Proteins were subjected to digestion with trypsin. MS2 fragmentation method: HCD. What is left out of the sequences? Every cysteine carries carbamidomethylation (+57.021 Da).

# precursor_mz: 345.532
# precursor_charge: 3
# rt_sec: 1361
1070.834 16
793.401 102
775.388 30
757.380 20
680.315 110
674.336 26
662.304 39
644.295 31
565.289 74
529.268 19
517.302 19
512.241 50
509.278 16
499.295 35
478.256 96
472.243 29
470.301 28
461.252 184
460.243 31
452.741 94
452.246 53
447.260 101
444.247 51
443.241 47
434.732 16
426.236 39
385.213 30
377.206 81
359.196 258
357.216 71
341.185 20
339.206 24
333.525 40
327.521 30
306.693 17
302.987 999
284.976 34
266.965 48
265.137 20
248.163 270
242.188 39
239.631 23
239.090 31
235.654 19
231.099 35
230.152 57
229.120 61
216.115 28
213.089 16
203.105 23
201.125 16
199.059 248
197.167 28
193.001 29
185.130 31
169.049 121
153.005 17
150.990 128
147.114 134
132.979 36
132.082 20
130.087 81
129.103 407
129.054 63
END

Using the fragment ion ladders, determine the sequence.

The neutral mass is 1033.574 Da for the 3+ precursor at m/z 345.532.

The y series goes from the C-terminus, and its starting value is water plus a proton (19.018):
y1 147.114: +128.096 = K
y2 248.163: +101.049 = T
y3 377.206: +129.043 = E
y4 478.256: +101.050 = T
y5 565.289: +87.033 = S
y6 680.315: +115.026 = D
y7 793.401: +113.086 = L/I
Remaining mass between the last y ion and MH+: 241.18 = possibly K + L/I (order not shown)

b series from the N-terminal end, starting value H+ (1.007):
b2 242.188: +241.181 = possibly K + L/I (order not shown)
b4 470.301: +228.113 = possibly D + L/I, or E + V, or M + P (order not shown)

These singly charged ions give only part of the sequence: [gap 241.181]LDSTETK. Any L could be I.

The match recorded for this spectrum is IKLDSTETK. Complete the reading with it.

241.181: IK, 241.179 by calculation
Whole peptide: calculated 1033.566 Da, measured 1033.574.

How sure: almost certain, 99%
Peak annotations: [(129.10, "y1-H2O"), (130.09, "y1-NH3"), (147.11, "y1"), (230.15, "y2-H2O"), (235.65, "b4++"), (239.63, "y4++"), (242.19, "b2"), (248.16, "y2"), (265.14, "y7+++"), (357.22, "internal-KLD"), (359.20, "y3-H2O"), (377.21, "y3"), (385.21, "b7-H2O++"), (444.25, "internal-KLDS"), (452.25, "y8-H2O++"), (452.74, "y8-NH3++"), (460.24, "y4-H2O"), (461.25, "y8++"), (470.30, "b4"), (478.26, "y4"), (565.29, "y5"), (662.30, "y6-H2O"), (680.32, "y6"), (775.39, "y7-H2O"), (793.40, "y7")]